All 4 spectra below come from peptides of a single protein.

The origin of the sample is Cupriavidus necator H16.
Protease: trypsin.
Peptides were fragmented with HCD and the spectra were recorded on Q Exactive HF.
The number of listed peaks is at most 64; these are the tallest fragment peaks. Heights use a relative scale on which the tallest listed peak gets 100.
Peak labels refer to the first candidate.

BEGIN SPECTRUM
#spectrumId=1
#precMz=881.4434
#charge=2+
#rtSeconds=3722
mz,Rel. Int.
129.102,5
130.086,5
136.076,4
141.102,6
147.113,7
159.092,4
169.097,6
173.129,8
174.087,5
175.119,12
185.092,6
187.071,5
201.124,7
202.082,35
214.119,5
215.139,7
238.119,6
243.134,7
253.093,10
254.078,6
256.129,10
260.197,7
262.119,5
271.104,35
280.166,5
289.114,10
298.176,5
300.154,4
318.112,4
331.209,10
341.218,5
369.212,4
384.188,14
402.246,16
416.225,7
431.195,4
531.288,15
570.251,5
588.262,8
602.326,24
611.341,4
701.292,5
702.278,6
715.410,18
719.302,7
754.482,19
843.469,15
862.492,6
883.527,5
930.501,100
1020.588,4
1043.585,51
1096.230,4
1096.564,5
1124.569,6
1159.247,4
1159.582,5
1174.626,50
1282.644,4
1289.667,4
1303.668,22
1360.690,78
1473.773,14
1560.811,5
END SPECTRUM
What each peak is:
173.129 internal-SL-CO
174.087 a2
175.119 y1
187.071 internal-GE
201.124 internal-SL
202.082 b2
271.104 b3-H2O
289.114 b3
300.154 internal-LGE
318.112 internal-GEM
331.209 y3
384.188 b4-H2O
402.246 y4
431.195 internal-LGEM
531.288 y5
570.251 b6-H2O
588.262 b6
602.326 y6
701.292 b7-H2O
702.278 b7-NH3
715.410 y7
719.302 b7
843.469 y8
930.501 y9
1043.585 y10
1174.626 y11
1303.668 y12
1360.690 y13
1473.773 y14
1560.811 y15
Best candidate: NSSLGEMISQLAEAGVR (almost certain, 99%)

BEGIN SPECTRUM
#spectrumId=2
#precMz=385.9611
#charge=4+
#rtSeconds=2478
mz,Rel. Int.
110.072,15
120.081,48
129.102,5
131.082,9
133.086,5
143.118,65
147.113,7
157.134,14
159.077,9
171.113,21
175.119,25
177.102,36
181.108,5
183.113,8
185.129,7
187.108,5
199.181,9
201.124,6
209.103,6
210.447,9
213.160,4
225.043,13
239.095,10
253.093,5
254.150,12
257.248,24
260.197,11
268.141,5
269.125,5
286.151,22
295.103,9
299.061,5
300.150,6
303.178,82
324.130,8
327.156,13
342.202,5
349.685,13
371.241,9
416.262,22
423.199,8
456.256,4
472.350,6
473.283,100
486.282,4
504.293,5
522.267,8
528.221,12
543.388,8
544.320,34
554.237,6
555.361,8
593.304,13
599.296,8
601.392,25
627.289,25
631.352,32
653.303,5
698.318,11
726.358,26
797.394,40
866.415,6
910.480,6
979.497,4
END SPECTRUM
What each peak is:
110.072 immonium H
120.081 immonium F
131.082 internal-SA-CO
143.118 internal-VA-CO
157.134 internal-AL-CO
159.077 internal-SA
171.113 internal-VA
175.119 y1
177.102 a2
181.108 internal-AH-CO
183.113 internal-LS-H2O
185.129 internal-AL
201.124 internal-LS
209.103 internal-AH
253.093 internal-HD
286.151 y2-NH3
303.178 y2
324.130 internal-AHD
416.262 y3
423.199 internal-AHDV
456.256 y4-NH3
473.283 y4
528.221 b5
544.320 y5
599.296 a6
627.289 b6
631.352 y6
726.358 b7
797.394 b8
910.480 b9
979.497 b10-H2O
Best candidate: GFAHDVVALSAGIQR (almost certain, 99%)

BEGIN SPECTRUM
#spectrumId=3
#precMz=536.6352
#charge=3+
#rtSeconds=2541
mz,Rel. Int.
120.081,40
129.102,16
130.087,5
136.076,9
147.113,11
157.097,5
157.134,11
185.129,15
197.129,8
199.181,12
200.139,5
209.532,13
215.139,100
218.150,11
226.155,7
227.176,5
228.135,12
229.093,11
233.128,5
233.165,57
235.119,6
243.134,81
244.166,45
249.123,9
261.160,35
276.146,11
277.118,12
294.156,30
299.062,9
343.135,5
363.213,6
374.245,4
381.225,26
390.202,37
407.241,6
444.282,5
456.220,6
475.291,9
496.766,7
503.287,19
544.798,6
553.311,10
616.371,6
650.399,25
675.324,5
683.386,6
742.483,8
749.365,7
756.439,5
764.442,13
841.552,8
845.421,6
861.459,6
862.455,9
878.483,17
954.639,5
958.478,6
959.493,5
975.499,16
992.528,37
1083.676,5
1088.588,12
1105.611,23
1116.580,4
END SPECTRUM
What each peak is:
120.081 immonium F
129.102 y1-H2O
130.087 y1-NH3
147.113 y1
157.097 internal-GV
199.181 internal-II-CO
200.139 internal-IN-CO
215.139 a2
226.155 y2-H2O
227.176 internal-II
228.135 internal-IN
229.093 internal-NN
233.165 internal-FI-CO
235.119 internal-HP
243.134 b2
244.166 y2
249.123 internal-EF-CO
261.160 internal-FI
277.118 internal-EF
294.156 internal-GVH
343.135 internal-NNN
363.213 y3-H2O
374.245 internal-FII
381.225 y3
390.202 b3
407.241 internal-IGVH
456.220 internal-INNN
475.291 a4
496.766 y9++
503.287 b4
544.798 y10-NH3++
553.311 y10++
616.371 b5
650.399 y6
683.386 y12++
764.442 y7
861.459 y8-NH3
878.483 y8
975.499 y9-NH3
992.528 y9
1088.588 y10-NH3
1105.611 y10
Best candidate: LEFIINNNIGVHPK (almost certain, 99%)

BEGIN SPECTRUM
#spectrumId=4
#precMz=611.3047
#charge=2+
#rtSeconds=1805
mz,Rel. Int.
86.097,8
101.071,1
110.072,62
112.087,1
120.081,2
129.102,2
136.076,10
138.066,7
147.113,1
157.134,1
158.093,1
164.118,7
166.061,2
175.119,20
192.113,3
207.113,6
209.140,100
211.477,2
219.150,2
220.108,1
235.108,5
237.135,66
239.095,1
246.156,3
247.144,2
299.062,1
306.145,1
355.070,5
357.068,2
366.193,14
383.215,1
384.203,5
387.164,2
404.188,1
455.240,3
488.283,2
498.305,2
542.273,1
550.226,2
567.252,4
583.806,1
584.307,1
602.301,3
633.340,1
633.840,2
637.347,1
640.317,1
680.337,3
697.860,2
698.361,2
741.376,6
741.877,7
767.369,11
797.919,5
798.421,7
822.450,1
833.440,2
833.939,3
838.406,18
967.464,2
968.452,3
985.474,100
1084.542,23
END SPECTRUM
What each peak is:
86.097 immonium L/I
110.072 immonium H
112.087 immonium R-NH3
120.081 immonium F
136.076 immonium Y
158.093 y1-NH3
175.119 y1
209.140 a2
219.150 internal-VF-CO
237.135 b2
247.144 internal-VF
306.145 internal-FAS
366.193 b3-H2O
384.203 b3
387.164 y3-NH3
404.188 y3
455.240 b4
542.273 b5
550.226 y4-NH3
567.252 y4
602.301 precursor-H2O++
637.347 b6-H2O
680.337 y5
767.369 y6
838.406 y7
967.464 y8-H2O
968.452 y8-NH3
985.474 y8
1084.542 y9
Best candidate: HVFASLYNDR (almost certain, 99%)

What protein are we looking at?
Phosphoenolpyruvate synthase (ppsA, Q0KA33).

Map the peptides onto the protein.
NSSLGEMISQLAEAGVR (29-45), HVFASLYNDR (164-173), GFAHDVVALSAGIQR (182-196), LEFIINNNIGVHPK (515-528).

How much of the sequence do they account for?
The peptides cover 56 of the 794 residues, i.e. 7%.